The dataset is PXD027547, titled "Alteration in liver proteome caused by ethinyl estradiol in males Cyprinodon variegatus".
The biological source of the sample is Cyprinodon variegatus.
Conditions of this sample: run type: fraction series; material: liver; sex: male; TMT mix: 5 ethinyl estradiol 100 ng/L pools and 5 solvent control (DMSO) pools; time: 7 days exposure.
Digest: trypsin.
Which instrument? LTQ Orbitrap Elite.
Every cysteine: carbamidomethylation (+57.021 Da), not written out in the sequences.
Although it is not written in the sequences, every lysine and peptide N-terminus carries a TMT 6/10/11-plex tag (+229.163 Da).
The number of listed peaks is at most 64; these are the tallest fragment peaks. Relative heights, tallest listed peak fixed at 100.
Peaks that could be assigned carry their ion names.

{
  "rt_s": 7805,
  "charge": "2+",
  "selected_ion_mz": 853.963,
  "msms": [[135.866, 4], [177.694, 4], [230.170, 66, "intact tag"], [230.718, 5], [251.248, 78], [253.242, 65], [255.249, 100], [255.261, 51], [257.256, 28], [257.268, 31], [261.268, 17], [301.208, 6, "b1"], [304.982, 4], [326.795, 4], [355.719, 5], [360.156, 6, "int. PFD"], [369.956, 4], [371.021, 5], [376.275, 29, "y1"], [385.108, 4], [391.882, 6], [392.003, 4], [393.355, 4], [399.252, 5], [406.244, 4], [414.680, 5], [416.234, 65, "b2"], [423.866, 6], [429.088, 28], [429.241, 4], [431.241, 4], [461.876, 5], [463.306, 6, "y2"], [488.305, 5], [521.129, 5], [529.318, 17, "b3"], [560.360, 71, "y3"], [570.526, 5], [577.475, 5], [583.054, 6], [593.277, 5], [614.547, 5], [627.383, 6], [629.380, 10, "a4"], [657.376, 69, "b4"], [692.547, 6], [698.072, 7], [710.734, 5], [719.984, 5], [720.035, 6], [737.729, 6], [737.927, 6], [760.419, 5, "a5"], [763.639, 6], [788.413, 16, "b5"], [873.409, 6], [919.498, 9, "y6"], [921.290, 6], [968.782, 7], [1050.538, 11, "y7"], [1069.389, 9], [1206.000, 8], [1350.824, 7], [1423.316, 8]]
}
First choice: ADIQMPFDPSK (confidence 0.99)
Molecular formula: C71[13C]8H125N15[15N]2O22S | Monoisotopic mass: 1705.9115 Da | Intensity explained: 38% | Bond coverage: 8 of 10 | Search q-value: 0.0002 | Protein: Filamin-B-like (A0A3Q2DPS8) | Position in protein: 1121-1131 | Taxon: Cyprinodon variegatus | Precursor neutral mass: 1705.911 Da